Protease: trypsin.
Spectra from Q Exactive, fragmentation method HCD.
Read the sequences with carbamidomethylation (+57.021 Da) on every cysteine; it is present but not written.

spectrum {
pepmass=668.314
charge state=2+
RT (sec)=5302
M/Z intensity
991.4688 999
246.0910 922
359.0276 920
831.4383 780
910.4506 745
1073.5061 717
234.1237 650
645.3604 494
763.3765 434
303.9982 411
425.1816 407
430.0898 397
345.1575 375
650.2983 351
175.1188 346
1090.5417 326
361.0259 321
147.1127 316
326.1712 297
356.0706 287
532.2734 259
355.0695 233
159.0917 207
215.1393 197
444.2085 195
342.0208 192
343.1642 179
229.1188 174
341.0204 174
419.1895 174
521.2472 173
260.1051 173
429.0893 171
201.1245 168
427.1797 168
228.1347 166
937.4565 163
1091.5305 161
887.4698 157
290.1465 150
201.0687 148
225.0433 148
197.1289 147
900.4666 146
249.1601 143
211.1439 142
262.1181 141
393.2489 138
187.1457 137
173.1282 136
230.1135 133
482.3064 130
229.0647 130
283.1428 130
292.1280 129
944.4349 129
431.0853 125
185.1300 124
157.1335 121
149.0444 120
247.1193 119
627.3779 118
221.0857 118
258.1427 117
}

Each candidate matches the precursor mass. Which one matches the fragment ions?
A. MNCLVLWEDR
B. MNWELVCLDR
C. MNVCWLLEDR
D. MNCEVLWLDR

C = MNVCWLLEDR. Compare the matched b and y ions: 5 for A, 4 for B, 10 for C and 4 for D.

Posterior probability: 0.99
Annotated peaks: immonium W (159.09), y1 (175.12), b2-17 (229.06), b2 (246.09), y2 (290.15), b3 (345.16), y3 (419.19), y4 (532.27), y5 (645.36), y6 (831.44), y7 (991.47), y8-17 (1073.51), y8 (1090.54)